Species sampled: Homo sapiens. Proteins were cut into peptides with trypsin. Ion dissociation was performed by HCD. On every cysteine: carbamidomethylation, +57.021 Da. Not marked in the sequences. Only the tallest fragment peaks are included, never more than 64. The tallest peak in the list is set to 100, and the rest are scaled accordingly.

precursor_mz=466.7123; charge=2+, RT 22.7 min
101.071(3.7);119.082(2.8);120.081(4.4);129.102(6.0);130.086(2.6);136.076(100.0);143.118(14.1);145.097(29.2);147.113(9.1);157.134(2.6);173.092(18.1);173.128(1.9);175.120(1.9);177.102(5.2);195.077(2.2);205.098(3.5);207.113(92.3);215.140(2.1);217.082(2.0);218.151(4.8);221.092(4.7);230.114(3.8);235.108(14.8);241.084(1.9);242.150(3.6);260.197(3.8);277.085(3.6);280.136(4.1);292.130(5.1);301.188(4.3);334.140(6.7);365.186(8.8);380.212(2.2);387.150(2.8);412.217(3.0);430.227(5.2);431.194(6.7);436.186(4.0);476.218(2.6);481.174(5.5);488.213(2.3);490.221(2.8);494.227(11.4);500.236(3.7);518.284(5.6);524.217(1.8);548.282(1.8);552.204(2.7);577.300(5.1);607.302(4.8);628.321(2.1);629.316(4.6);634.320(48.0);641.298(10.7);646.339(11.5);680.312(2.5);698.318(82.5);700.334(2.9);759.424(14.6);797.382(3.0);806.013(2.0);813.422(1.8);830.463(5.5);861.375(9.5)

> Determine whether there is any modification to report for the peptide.
Yes, it is modified: oxidation on M6.

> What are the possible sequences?
AYGFEM[+15.9949]AK
ID confidence: 0.99

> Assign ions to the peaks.
120.081 Imm-F, 129.102 y1-H2O, 130.086 y1-NH3, 136.076 Imm-Y, 147.113 y1, 177.102 internal GF-CO, 205.098 internal GF, 207.113 a2, 218.151 y2, 221.092 internal YG, 235.108 b2, 277.085 internal EM[+15.9949], 292.130 b3, 301.188 y3-CH4SO, 334.140 internal GFE, 365.186 y3, 430.227 y4-CH4SO, 431.194 y7^2, 476.218 y4-H2O, 481.174 internal GFEM[+15.9949], 494.227 y4, 577.300 y5-CH4SO, 634.320 y6-CH4SO, 641.298 y5, 680.312 y6-H2O, 698.318 y6, 797.382 y7-CH4SO, 861.375 y7

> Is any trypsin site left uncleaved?
Missed cleavages: none.

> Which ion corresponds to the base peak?
Ion: Imm-Y. m/z: 136.076. Corresponds to the immonium ion of tyrosine.

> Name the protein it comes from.
Versican core protein (VCAN, P13611), residues 2405 to 2412.

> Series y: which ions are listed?
y1, y2, y3, y4, y5, y6 and y7.